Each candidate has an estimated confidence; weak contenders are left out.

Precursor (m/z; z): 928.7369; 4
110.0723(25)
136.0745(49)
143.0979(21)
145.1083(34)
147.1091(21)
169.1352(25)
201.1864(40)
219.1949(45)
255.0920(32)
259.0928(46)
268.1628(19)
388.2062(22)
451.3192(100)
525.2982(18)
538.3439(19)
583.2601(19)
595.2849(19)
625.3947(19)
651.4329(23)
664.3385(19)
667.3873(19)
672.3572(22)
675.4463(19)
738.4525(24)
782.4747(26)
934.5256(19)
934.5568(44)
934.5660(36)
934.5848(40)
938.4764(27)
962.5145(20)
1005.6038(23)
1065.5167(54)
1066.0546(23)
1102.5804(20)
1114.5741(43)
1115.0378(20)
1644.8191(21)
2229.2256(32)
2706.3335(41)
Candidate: [iTRAQ8plex]-GYFVLN[Deamidated]DVFHFVDDGVVYSNLAPVASEK[iTRAQ8plex] as its M+1 isotope (75%); [iTRAQ8plex]-GYFVLN[Deamidated]DVFHFVDDGVVYSN[Deamidated]LAPVASEK[iTRAQ8plex] (10%)
Neutral mass: 3710.918 Da (M+1 peak)
Fragment matches for the first candidate: 451.3192 y1 | 667.3873 y3 | 934.5568 y6 | 1005.6038 y7 | 525.2982 b2 | 672.3572 b3 | 1114.5741 b7 | 1644.8191 b11 | 1065.5167 b16++ | 2706.3335 b21 | 110.0723 imm. H | 136.0745 imm. Y

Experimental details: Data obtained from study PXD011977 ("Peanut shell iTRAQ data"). Taxonomy: Arachis hypogaea. The sample: run type: fraction series; material: shell; extract: high-pH reversed-phase peptide fraction; itraq channels: mixed treatment conditions. The protease here was trypsin. Measurements were performed with TripleTOF 5600 as the instrument.